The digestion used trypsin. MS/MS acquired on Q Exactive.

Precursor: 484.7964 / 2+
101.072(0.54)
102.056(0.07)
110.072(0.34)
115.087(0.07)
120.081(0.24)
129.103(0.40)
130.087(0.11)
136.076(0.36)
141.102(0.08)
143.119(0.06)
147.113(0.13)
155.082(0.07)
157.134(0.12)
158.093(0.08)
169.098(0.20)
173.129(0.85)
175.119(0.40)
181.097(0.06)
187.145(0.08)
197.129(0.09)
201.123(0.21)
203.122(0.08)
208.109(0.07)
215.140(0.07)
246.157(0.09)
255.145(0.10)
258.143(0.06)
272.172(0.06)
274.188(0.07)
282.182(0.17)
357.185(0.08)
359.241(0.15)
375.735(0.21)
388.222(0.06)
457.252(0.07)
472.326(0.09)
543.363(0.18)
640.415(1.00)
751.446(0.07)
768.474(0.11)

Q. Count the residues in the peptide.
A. 9 amino acid residues.

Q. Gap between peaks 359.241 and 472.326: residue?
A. A gap of 113.085 fits leucine or isoleucine (L/I), residue mass 113.084.

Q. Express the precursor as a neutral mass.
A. It comes to 967.578 Da, via (m/z − 1.00728) × 2.

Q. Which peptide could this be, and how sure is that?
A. SLQPAIIAR (confidence 0.99)

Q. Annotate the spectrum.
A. Imm-Q 101.07 | int PA-CO 141.10 | y1-NH3 158.09 | int PA 169.10 | a2 173.13 | y1 175.12 | b2 201.12 | y2 246.16 | int PAI 282.18 | y3 359.24 | y4 472.33 | y5 543.36 | y6 640.42 | y7-NH3 751.45 | y7 768.47